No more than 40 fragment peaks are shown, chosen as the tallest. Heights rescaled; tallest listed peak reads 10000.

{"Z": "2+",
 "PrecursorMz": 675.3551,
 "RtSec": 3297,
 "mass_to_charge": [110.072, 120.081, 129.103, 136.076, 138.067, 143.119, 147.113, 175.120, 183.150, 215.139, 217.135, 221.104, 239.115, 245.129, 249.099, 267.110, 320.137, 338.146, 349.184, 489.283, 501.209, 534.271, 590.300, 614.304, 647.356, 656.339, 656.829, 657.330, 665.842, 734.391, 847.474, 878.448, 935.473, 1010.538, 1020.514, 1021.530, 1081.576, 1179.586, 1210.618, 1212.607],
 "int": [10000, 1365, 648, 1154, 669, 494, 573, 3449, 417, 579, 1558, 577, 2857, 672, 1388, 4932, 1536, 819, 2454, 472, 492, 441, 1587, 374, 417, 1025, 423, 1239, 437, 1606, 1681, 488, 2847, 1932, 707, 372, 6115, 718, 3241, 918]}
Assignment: AVPFGGFNASGLGR, 90%
Modified residues: none | Molecular formula: C61H92N18O17 | Monoisotopic mass: 1348.6888 Da | Error: +5.1 ppm | Intensity explained: 21% | Taxon: Saccharomyces cerevisiae | Neutral mass: 1348.696 Da
Explained peaks: F immonium (120.081); a2 (143.119); y1 (175.120); y5 (489.283); y12²⁺ (590.300); y7-H2O (656.339); y7-NH3 (657.330); y9 (878.448); y10 (935.473); y12 (1179.586)

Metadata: Biological source: Saccharomyces cerevisiae. Experimental condition: material: mitochondria; genotype: wild type; method: Orbitrap Exploris 480, DDA positive mode. Cleaved with trypsin. Which fragmentation method? HCD.